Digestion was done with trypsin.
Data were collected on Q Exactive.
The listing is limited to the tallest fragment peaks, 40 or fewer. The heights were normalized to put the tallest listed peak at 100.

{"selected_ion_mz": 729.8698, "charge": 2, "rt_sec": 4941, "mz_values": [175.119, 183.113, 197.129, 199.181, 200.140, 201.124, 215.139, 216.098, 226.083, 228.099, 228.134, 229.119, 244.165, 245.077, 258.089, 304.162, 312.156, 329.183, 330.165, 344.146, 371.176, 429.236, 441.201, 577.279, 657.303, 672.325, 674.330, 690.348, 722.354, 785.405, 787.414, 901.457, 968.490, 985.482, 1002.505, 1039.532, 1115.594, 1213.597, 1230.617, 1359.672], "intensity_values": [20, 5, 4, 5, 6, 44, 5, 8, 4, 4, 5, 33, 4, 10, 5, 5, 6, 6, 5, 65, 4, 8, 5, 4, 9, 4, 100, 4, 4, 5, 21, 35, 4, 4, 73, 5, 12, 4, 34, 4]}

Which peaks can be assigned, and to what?
175.119: y1; 197.129: int(IT-H2O); 200.140: int(NL-CO); 201.124: a2; 215.139: int(IT); 216.098: int(TN); 228.134: int(NL); 229.119: b2; 245.077: int(ED); 258.089: int(PC[Carbamidomethyl]); 304.162: y2; 312.156: int(DIT-H2O); 329.183: int(ITN); 330.165: int(DIT); 344.146: b3; 371.176: int(LPC[Carbamidomethyl]); 577.279: y4; 657.303: y5-NH3; 672.325: b6; 674.330: y5; 785.405: b7; 787.414: y6; 901.457: y7; 985.482: y8-NH3; 1002.505: y8; 1115.594: y9; 1213.597: y10-NH3; 1230.617: y10; 1359.672: y11

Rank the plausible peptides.
VEDITNLPC[Carbamidomethyl]IER, confident